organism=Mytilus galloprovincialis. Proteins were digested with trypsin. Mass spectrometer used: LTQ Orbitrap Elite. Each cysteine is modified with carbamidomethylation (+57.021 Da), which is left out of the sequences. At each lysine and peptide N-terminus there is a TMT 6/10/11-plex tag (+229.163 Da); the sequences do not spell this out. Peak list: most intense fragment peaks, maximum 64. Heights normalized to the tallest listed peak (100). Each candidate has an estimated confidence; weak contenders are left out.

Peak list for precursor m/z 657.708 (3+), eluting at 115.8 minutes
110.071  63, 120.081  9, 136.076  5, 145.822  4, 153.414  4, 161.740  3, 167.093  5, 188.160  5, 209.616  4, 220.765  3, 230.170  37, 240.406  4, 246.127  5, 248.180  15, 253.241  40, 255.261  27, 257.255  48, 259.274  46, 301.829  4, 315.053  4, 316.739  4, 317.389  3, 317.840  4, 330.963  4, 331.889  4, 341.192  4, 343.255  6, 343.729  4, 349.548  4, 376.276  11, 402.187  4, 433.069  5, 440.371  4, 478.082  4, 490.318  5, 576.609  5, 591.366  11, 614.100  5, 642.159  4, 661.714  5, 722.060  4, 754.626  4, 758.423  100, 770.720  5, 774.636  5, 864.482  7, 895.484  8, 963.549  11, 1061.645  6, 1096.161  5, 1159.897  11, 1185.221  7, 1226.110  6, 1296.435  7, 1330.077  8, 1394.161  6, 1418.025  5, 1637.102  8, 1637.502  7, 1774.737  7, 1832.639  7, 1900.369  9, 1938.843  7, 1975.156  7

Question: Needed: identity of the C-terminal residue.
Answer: Lysine, written K.

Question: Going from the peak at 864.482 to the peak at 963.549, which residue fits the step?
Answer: Gap 99.067: valine (V), residue mass 99.068.

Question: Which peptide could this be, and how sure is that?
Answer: IVSGGDHLVCLTNK
Match confidence: high, 99%

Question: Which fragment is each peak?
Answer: 110.07 -> H immonium, 230.17 -> cleaved tag, 343.26 -> b1, 376.28 -> y1, 490.32 -> y2, 591.37 -> y3, 758.42 -> b6, 864.48 -> y5, 895.48 -> b7, 963.55 -> y6

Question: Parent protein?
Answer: Regulator of chromosome condensation (MGAL_10B016071, A0A8B6D7C8), residues 444 to 457.

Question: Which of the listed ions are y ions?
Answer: y1, y2, y3, y5 and y6.